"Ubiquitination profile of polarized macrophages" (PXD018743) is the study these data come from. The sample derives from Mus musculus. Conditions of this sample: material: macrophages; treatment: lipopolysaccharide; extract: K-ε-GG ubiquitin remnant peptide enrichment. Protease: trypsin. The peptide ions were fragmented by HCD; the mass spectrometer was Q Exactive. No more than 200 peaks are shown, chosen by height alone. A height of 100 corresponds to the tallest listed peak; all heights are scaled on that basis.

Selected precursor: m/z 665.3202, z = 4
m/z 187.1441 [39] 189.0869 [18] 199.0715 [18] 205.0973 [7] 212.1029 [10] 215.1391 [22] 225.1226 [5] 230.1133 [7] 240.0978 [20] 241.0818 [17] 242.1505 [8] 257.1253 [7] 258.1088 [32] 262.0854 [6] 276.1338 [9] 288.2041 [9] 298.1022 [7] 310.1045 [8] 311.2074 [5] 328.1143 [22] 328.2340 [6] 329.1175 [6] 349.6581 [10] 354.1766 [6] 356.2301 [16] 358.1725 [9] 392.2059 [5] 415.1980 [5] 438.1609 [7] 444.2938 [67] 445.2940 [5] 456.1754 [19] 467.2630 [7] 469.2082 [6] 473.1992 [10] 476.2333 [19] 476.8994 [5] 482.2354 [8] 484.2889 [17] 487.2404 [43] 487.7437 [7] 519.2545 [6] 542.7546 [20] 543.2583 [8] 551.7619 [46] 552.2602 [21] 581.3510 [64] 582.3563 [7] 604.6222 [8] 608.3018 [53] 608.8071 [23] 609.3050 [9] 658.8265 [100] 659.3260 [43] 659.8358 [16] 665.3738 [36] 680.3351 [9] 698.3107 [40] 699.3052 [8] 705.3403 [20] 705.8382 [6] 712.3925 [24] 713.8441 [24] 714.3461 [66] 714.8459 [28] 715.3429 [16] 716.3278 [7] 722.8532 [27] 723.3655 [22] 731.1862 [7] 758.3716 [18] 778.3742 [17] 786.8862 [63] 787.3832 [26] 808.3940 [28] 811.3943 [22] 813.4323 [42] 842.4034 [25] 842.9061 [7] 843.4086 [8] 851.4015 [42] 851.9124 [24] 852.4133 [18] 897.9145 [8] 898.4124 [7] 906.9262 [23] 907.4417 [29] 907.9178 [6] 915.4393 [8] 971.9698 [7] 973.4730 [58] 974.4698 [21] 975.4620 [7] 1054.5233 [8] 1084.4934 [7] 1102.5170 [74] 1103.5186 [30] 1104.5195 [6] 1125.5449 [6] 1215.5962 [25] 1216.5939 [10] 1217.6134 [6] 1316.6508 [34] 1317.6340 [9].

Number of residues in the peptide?
Residue count: 22.

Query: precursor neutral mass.
The value is 2657.252 Da, the product of (m/z − 1.00728) and 4.

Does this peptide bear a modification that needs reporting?
Yes, a diglycine remnant of ubiquitin on K5 and carbamidomethylation on C15.

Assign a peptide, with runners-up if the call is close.
ESEQK[GG]LQEGAQTLEC[Carbamidomethyl]TMHGVLR (99%)

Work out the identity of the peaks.
* 288.2041 = y2
* 444.2938 = y4
* 581.3510 = y5
* 712.3925 = y6
* 813.4323 = y7
* 973.4730 = y8
* 487.2404 = y8 2+
* 1102.5170 = y9
* 551.7619 = y9 2+
* 1215.5962 = y10
* 608.3018 = y10 2+
* 1316.6508 = y11
* 658.8265 = y11 2+
* 722.8532 = y12 2+
* 482.2354 = y12 3+
* 758.3716 = y13 2+
* 786.8862 = y14 2+
* 851.4015 = y15 2+
* 915.4393 = y16 2+
* 971.9698 = y17 2+
* 716.3278 = b5
* 415.1980 = b6 2+
* 1084.4934 = y9-H2O
* 542.7546 = y9-H2O 2+
* 713.8441 = y12-H2O 2+
* 714.3461 = y12-NH3 2+
* 778.3742 = y14-NH3 2+
* 842.4034 = y15-H2O 2+
* 906.9262 = y16-NH3 2+
* 199.0715 = b2-H2O
* 328.1143 = b3-H2O
* 456.1754 = b4-H2O
* 698.3107 = b5-H2O
* 699.3052 = b5-NH3
* 349.6581 = b5-H2O 2+
* 811.3943 = b6-H2O
* 189.0869 = a2
* 187.1441 = int(TL-CO)
* 212.1029 = int(QT-H2O)
* 215.1391 = int(TL)
* 230.1133 = int(QT)
* 240.0978 = int(EQ-H2O)
* 242.1505 = int(LQ)
* 257.1253 = int(GAQ)
* 258.1088 = int(EQ)
* 262.0854 = int(C[Carbamidomethyl]T)
* 328.2340 = int(K[GG]L-CO)
* 356.2301 = int(K[GG]L)
* 358.1725 = int(GAQT)
* 484.2889 = int(QK[GG]L)
* 329.1175 = b3-H2O 13C
* 445.2940 = y4 13C
* 487.7437 = y8 2+ 13C
* 543.2583 = y9-H2O 2+ 13C
* 552.2602 = y9 2+ 13C
* 582.3563 = y5 13C
* 608.8071 = y10 2+ 13C
* 609.3050 = y10 2+ 13C2
* 659.3260 = y11 2+ 13C
* 714.8459 = y12-NH3 2+ 13C
* 715.3429 = y12-NH3 2+ 13C2
* 787.3832 = y14 2+ 13C
* 842.9061 = y15-H2O 2+ 13C
* 843.4086 = y15-H2O 2+ 13C2
* 974.4698 = y8 13C
* 1103.5186 = y9 13C
* 1104.5195 = y9 13C2
* 1216.5939 = y10 13C

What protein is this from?
NFX1-type zinc finger-containing protein 1 (Znfx1, Q8R151), residues 717 to 738.

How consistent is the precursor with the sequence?
Error in ppm: -0.8 (calculated m/z 665.3207).

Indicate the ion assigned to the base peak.
The peak at m/z 658.8265 comes from y11 2+, that is, the last 11 residues (TLECTMHGVLR), charge 2+.

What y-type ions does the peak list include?
y2, y4, y5, y6, y7, y8, y9, y10, y11, y12, y13, y14, y15, y16 and y17.